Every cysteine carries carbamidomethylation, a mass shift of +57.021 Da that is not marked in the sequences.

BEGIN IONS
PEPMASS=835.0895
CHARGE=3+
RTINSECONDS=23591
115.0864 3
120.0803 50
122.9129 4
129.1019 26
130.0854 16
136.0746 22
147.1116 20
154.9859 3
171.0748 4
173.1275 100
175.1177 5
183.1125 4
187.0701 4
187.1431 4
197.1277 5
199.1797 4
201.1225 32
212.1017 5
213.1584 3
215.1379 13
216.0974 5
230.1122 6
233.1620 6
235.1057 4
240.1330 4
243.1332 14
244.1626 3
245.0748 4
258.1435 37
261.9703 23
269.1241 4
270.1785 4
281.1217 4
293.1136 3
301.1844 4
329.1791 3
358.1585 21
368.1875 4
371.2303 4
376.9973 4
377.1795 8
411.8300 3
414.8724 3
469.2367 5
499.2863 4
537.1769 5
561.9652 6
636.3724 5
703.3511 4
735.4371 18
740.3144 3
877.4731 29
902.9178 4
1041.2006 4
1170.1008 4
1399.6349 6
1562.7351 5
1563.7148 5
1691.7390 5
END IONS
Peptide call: SLGATGVLIEYEDMFPYKDNLK [90%]
Share of listed intensity explained: 69%
Bond coverage: 8 of 21
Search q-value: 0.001
Source protein: beta-N-acetylhexosaminidase (TRIADDRAFT_2382, B3RUQ5)
Location: 33-54
Observed mass: 2502.247 Da
Order not shown by the fragments: S1-L2, T5-L8, E10-Y11, E12-F15, P16-L21
Fragment ions: 147.1116 (y1), 877.4731 (y7), 1399.6349 (y11), 1691.7390 (y13), 902.9178 (y14^2), 201.1225 (b2), 258.1435 (b3), 329.1791 (b4), 129.1019 (y1-18), 130.0854 (y1-17), 183.1125 (b2-18), 240.1330 (b3-18), 469.2367 (b6-18), 173.1275 (a2), 301.1844 (a4), 212.1017 (int. GAT-18), 213.1584 (int. VL), 215.1379 (int. IE-28), 230.1122 (int. GAT), 243.1332 (int. IE), 245.0748 (int. ED), 270.1785 (int. GVL), 537.1769 (int. EYED), 120.0803 (immonium F), 136.0746 (immonium Y)

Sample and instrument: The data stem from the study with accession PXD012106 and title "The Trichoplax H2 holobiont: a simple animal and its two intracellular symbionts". The sample was sourced from Trichoplax sp. H2. Sample details: material: whole animals. The proteins underwent trypsin digestion. Instrument: Q Exactive; fragmentation: HCD.